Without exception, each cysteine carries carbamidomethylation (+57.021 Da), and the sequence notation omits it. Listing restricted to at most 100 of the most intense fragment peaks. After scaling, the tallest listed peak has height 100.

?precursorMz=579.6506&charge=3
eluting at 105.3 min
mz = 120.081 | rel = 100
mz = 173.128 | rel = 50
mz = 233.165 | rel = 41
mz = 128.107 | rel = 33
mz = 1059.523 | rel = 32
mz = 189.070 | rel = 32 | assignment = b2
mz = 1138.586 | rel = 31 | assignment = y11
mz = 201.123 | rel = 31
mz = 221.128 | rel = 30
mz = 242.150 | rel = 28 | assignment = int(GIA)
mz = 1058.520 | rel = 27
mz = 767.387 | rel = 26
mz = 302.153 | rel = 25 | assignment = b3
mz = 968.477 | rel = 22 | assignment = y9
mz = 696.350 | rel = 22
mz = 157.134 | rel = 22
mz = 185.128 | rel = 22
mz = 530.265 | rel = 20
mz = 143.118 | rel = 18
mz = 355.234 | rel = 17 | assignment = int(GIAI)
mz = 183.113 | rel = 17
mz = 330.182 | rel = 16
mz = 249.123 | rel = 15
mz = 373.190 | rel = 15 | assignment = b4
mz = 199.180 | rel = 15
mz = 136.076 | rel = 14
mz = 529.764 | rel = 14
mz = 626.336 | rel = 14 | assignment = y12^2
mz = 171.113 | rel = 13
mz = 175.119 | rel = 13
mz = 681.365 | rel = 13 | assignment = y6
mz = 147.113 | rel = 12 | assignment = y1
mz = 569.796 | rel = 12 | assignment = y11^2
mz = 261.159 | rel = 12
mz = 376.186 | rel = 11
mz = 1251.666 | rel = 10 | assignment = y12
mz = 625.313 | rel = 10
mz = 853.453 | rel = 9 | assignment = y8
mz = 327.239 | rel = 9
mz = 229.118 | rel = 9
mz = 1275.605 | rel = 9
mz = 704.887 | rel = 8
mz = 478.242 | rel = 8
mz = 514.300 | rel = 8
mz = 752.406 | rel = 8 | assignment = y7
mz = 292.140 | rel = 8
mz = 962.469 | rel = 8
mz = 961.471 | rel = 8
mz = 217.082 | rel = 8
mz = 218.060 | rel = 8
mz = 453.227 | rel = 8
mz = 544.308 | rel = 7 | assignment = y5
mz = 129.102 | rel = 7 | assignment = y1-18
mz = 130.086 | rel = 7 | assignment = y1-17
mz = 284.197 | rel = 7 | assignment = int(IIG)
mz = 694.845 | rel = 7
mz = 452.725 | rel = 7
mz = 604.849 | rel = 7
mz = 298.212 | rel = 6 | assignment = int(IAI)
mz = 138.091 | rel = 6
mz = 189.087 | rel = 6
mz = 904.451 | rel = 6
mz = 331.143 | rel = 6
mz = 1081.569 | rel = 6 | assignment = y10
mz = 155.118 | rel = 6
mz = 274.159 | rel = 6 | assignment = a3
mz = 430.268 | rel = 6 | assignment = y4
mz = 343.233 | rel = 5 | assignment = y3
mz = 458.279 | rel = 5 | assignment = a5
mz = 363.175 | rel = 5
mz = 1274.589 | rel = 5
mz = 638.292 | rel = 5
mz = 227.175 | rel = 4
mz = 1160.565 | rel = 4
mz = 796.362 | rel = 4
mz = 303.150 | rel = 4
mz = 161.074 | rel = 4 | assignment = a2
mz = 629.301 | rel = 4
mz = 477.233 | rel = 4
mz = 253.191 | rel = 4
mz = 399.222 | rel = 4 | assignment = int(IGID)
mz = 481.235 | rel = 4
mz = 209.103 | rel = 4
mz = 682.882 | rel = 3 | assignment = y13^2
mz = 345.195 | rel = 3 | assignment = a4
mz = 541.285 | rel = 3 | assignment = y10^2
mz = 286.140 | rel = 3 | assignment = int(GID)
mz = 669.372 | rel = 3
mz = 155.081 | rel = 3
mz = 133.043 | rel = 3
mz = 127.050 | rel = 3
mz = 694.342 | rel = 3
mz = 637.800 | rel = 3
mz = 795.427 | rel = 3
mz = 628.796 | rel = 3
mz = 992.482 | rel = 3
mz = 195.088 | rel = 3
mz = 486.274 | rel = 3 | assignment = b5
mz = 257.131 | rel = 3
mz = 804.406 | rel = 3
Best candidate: MGIAIIGIDTAHNSPVK
Reliability: confident, 99%
Modifications: none
Explained intensity: 28%
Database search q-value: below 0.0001
Source protein: Ribosomal protein L11, putative (LtaPh_2722900, A0A640KJI4)
Protein positions: 187-203
Taxon: Leishmania tarentolae
Residues the ladder does not order: M1-G2, P15-V16
Likely also present: VTFIDTPGHAAFTAMR [z=3] - 175.119 -> y1, 201.123 -> b2, 478.242 -> y4, 625.313 -> y5, 696.350 -> y6, 767.387 -> y7, 904.451 -> y8, 961.471 -> y9, 1058.520 -> y10, 1274.589 -> y12

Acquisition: Species listed for the study: Leishmania tarentolae and Trypanosoma cruzi cruzi. Proteins were digested with trypsin. Acquisition: HCD on Q Exactive.